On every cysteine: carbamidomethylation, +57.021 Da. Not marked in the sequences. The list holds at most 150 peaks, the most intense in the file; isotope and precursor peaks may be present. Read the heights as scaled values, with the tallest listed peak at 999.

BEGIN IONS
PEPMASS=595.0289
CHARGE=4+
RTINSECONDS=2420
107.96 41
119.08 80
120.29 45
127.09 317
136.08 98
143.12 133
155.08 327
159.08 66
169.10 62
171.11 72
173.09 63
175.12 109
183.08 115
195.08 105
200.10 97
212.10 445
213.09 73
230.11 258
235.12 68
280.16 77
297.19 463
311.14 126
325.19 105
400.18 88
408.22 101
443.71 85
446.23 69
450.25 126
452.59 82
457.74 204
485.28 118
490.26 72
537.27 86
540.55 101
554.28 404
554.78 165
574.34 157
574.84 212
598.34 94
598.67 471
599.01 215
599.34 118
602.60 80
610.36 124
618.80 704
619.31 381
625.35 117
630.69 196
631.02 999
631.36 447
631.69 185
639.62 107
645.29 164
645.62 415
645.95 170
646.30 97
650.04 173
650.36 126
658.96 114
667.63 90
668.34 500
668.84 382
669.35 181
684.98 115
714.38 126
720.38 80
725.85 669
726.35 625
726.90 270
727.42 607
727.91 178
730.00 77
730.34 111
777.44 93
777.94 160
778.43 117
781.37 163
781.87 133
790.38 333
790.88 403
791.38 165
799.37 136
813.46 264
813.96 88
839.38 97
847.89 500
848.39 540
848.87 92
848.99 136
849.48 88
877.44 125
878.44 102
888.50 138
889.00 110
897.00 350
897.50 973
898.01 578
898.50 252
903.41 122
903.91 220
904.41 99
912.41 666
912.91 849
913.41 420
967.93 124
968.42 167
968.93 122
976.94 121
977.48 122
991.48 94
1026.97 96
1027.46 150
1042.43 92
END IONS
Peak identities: 175.12 (y1), 450.25 (y3), 618.80 (y9++), 668.34 (y10++), 725.85 (y11++), 790.38 (y12++), 847.89 (y13++), 912.41 (y14++), 1026.97 (y16++), 684.98 (y16+++), 155.08 (b2), 212.10 (b3), 325.19 (b4), 554.28 (b6), 1042.43 (b10), 781.37 (y12-H2O++), 839.38 (y13-NH3++), 903.41 (y14-H2O++), 903.91 (y14-NH3++), 967.93 (y15-NH3++), 408.22 (b5-H2O), 537.27 (b6-NH3), 127.09 (a2), 297.19 (a4), 619.31 (y9++ isotope), 668.84 (y10++ isotope), 726.35 (y11++ isotope), 781.87 (y12-H2O++ isotope), 790.88 (y12++ isotope), 791.38 (y12++ 2nd isotope), 848.39 (y13++ isotope), 904.41 (y14-NH3++ isotope), 912.91 (y14++ isotope), 913.41 (y14++ 2nd isotope), 968.42 (y15-NH3++ isotope), 968.93 (y15-NH3++ 2nd isotope), 1027.46 (y16++ isotope)
Proposed peptide: GPGLTQEDEDVEERDKEQFR
ID confidence: 99%
Modifications: none | Molecular formula: C98H153N29O40 | Calculated mass: 2376.0830 Da | Precursor mass error: +1.5 ppm | Share of listed intensity explained: 46% | Cleavages seen: 11 of 19 | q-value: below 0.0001 | Taxon: Toxoplasma gondii | Neutral mass: 2376.086 Da | Stretches of unproven order: G1-P2, T5-Q6, E12-E17, Q18-F19

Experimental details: Source species: Toxoplasma gondii ME49. Recorded for this sample: strain: ME49; extract: in-gel tryptic digest. Protein digestion was performed with trypsin. The mass spectrometer was Orbitrap Eclipse.